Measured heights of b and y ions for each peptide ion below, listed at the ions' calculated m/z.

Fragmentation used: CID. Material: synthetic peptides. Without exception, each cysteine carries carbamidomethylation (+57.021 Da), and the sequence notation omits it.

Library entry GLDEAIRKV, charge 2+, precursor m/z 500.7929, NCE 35
-----
	171.11(18) "b2"
	246.18(12) "y2"
	258.19(1) "y4^2"
	286.14(30) "b3"
	293.71(6) "y5^2"
	358.23(40) "y6^2"
	378.21(2) "b7^2"
	402.28(46) "y3"
	415.18(9) "b4"
	415.74(100) "y7^2"
	442.25(12) "b8^2"
	472.28(15) "y8^2"
	486.22(12) "b5"
	515.37(53) "y4"
	586.40(72) "y5"
	599.30(8) "b6"
	715.45(40) "y6"
	755.40(25) "b7"
	830.47(56) "y7"
	883.50(8) "b8"
-----

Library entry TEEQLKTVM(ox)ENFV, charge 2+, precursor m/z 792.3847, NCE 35
-----
	231.10(1) "b2"
	265.15(2) "y2"
	360.14(1) "b3"
	365.19(1) "b6^2"
	379.20(1) "y3"
	415.72(1) "b7^2"
	465.25(1) "b8^2"
	488.20(2) "b4"
	492.25(1) "y8^2"
	508.24(2) "y4"
	601.28(11) "b5"
	603.29(2) "b10^2"
	612.82(1) "y10^2"
	655.28(7) "y5"
	660.31(22) "b11^2"
	677.34(3) "y11^2"
	729.38(6) "b6"
	733.85(100) "b12^2"
	741.86(1) "y12^2"
	754.34(2) "y6"
	830.43(3) "b7"
	855.39(5) "y7"
	929.49(11) "b8"
	983.49(8) "y8"
	1076.53(11) "b9"
	1096.57(3) "y9"
	1205.57(6) "b10"
	1224.63(1) "y10"
	1319.61(7) "b11"
	1353.67(1) "y11"
	1466.68(1) "b12"
-----

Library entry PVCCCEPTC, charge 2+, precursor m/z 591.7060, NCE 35
-----
	179.05(9) "y1"
	197.13(1) "b2"
	280.10(3) "y2"
	357.16(4) "b3"
	377.15(86) "y3"
	506.19(9) "y4"
	517.19(4) "b4"
	666.22(3) "y5"
	677.22(9) "b5"
	806.26(100) "b6"
	826.25(4) "y6"
	903.32(2) "b7"
	986.28(3) "y7"
	1004.36(34) "b8"
	1085.35(1) "y8"
-----

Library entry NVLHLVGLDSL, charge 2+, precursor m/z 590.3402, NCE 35
-----
	214.12(5) "b2"
	219.13(10) "y2"
	289.18(1) "b5^2"
	327.20(3) "b3"
	334.16(33) "y3"
	367.22(1) "b7^2"
	423.76(4) "b8^2"
	427.24(1) "y8^2"
	447.24(6) "y4"
	464.26(3) "b4"
	481.28(8) "b9^2"
	483.78(1) "y9^2"
	504.27(54) "y5"
	524.79(62) "b10^2"
	533.32(4) "y10^2"
	577.35(10) "b5"
	603.33(5) "y6"
	676.41(91) "b6"
	716.42(3) "y7"
	733.44(14) "b7"
	846.52(100) "b8"
	853.48(8) "y8"
	961.55(30) "b9"
	966.56(35) "y9"
	1048.58(10) "b10"
	1065.63(1) "y10"
-----

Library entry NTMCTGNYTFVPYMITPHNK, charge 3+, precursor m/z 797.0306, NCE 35
-----
	248.14(1) "y4^2"
	261.16(4) "y2"
	347.14(6) "b3"
	355.20(2) "y6^2"
	398.21(2) "y3"
	420.72(1) "y7^2"
	495.27(9) "y4"
	502.26(3) "y8^2"
	507.17(6) "b4"
	550.78(21) "y9^2"
	596.32(14) "y5"
	600.32(6) "y10^2"
	608.22(4) "b5"
	665.24(6) "b6"
	673.85(9) "y11^2"
	709.40(9) "y6"
	724.37(11) "y12^2"
	779.28(55) "b7"
	840.44(6) "y7"
	862.93(6) "y14^2"
	891.44(39) "y15^2"
	942.34(58) "b8"
	1003.50(6) "y8"
	1021.98(100) "y17^2"
	1043.39(3) "b9"
	1064.97(7) "b18^2"
	1087.50(63) "y18^2"
	1100.56(34) "y9"
	1121.99(12) "b19^2"
	1138.02(2) "y19^2"
	1190.46(4) "b10"
	1199.62(2) "y10"
	1289.53(6) "b11"
	1346.69(2) "y11"
	1386.58(1) "b12"
	1447.74(6) "y12"
	1549.65(1) "b13"
-----

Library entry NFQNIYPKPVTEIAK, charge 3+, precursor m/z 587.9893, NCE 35
-----
	166.12(1) "y3^2"
	218.15(1) "y2"
	262.12(6) "b2"
	331.23(1) "y3"
	379.23(2) "y7^2"
	390.18(2) "b3"
	443.27(2) "y8^2"
	460.28(1) "y4"
	491.80(8) "y9^2"
	503.26(1) "b8^2"
	504.22(1) "b4"
	551.79(1) "b9^2"
	561.32(1) "y5"
	573.33(18) "y10^2"
	601.32(1) "b10^2"
	617.30(3) "b5"
	629.87(4) "y11^2"
	686.90(27) "y12^2"
	716.37(1) "b12^2"
	750.92(100) "y13^2"
	757.45(4) "y7"
	780.37(2) "b6"
	824.46(4) "y14^2"
	877.42(1) "b7"
	885.54(1) "y8"
	982.59(1) "y9"
	1005.52(1) "b8"
	1145.66(1) "y10"
-----

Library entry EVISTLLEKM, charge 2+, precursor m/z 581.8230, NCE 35
-----
	229.12(23) "b2"
	278.15(76) "y2"
	342.20(9) "b3"
	407.20(50) "y3"
	411.23(22) "y7^2"
	429.23(5) "b4"
	467.77(59) "y8^2"
	507.30(45) "b9^2"
	520.28(75) "y4"
	530.28(3) "b5"
	633.36(29) "y5"
	643.37(17) "b6"
	734.41(28) "y6"
	756.45(19) "b7"
	821.44(100) "y7"
	885.49(58) "b8"
	934.53(53) "y8"
	1013.59(60) "b9"
-----

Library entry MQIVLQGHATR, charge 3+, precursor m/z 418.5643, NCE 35
-----
	138.59(1) "y2^2"
	174.11(1) "y3^2"
	175.12(2) "y1"
	242.63(1) "y4^2"
	260.11(30) "b2"
	271.15(1) "y5^2"
	276.17(3) "y2"
	335.17(3) "y6^2"
	347.20(3) "y3"
	373.19(9) "b3"
	391.72(13) "y7^2"
	441.25(30) "y8^2"
	454.24(2) "b8^2"
	472.26(2) "b4"
	484.26(1) "y4"
	489.76(2) "b9^2"
	497.79(100) "y9^2"
	540.29(1) "b10^2"
	541.28(4) "y5"
	561.82(32) "y10^2"
	585.34(1) "b5"
	669.34(2) "y6"
	713.40(1) "b6"
	782.43(2) "y7"
	881.50(1) "y8"
	994.58(1) "y9"
-----

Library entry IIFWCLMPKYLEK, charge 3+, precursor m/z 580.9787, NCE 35
-----
	195.12(1) "y3^2"
	227.18(5) "b2"
	276.16(1) "y2"
	374.24(1) "b3"
	389.23(1) "y6^2"
	389.24(1) "y3"
	454.75(1) "y7^2"
	511.29(1) "y8^2"
	552.30(1) "y4"
	560.32(1) "b4"
	591.31(1) "y9^2"
	595.32(1) "b9^2"
	676.85(1) "b10^2"
	680.40(1) "y5"
	684.35(7) "y10^2"
	720.35(1) "b5"
	733.39(1) "b11^2"
	757.88(100) "y11^2"
	777.45(1) "y6"
	814.42(5) "y12^2"
	833.44(1) "b6"
	908.49(1) "y7"
	964.48(1) "b7"
	1021.58(1) "y8"
	1181.61(1) "y9"
-----

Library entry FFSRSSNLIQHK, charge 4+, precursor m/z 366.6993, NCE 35
-----
	138.08(1) "y3^3"
	147.11(2) "y1"
	206.62(1) "y3^2"
	213.47(1) "y5^3"
	251.49(1) "y6^3"
	263.16(2) "y4^2"
	269.64(2) "b4^2"
	280.50(1) "y7^3"
	284.17(2) "y2"
	295.14(7) "b2"
	309.51(5) "y8^3"
	313.16(1) "b5^2"
	319.70(1) "y5^2"
	361.54(1) "y9^3"
	382.18(2) "b3"
	390.55(91) "y10^3"
	412.23(16) "y3"
	413.70(8) "b7^2"
	420.24(1) "y7^2"
	439.57(100) "y11^3"
	439.89(100) "b11^3"
	463.76(2) "y8^2"
	470.24(17) "b8^2"
	525.31(6) "y4"
	541.81(1) "y9^2"
	585.32(1) "y10^2"
	590.81(1) "b10^2"
	625.31(1) "b5"
	638.40(1) "y5"
	659.34(1) "b11^2"
	712.34(1) "b6"
	752.44(1) "y6"
	826.38(2) "b7"
	839.47(1) "y7"
	939.47(1) "b8"
	1052.55(1) "b9"
-----